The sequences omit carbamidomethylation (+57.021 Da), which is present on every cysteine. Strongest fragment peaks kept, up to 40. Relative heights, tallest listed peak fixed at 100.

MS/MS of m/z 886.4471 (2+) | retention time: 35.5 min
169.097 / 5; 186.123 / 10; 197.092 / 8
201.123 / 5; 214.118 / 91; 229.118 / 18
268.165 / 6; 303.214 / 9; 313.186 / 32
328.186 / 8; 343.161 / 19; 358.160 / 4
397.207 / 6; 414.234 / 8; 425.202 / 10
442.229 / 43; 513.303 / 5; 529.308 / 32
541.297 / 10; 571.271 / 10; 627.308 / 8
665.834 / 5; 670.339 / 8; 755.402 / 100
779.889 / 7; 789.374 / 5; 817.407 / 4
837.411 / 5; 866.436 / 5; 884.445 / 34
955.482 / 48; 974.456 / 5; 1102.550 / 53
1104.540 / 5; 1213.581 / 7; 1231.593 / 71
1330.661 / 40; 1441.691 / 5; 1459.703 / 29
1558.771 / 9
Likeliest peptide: VNVEVEFAEPEPERK
Assignment confidence: 99%
Other possibilities: n/a
Explained intensity: 93%; Bond coverage: 10 of 14; Protein: Titin (TTN, Q8WZ42); Neutral mass: 1770.880 Da
Interpreted peaks: 186.123 is a2; 197.092 is b2-17; 201.123 is internal-VE-28; 214.118 is b2; 229.118 is internal-VE; 303.214 is y2; 313.186 is b3; 328.186 is internal-VEV; 343.161 is internal-NVE; 358.160 is internal-EVE; 414.234 is a4; 425.202 is b4-17; 442.229 is b4; 513.303 is a5; 529.308 is y4; 541.297 is b5; 665.834 is y11^2; 670.339 is b6; 755.402 is y6; 779.889 is y13^2; 817.407 is b7; 866.436 is y7-18; 884.445 is y7; 955.482 is y8; 1102.550 is y9; 1213.581 is y10-18; 1231.593 is y10; 1330.661 is y11; 1441.691 is y12-18; 1459.703 is y12; 1558.771 is y13

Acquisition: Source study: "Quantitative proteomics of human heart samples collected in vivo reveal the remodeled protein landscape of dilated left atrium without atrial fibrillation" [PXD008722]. Taxonomy: Homo sapiens. Experimental condition: material: right atrium biopsy; clinical group: mitral valve regurgitation; fraction: 3. Proteolysis was carried out with trypsin. Instrument: Q Exactive, HCD.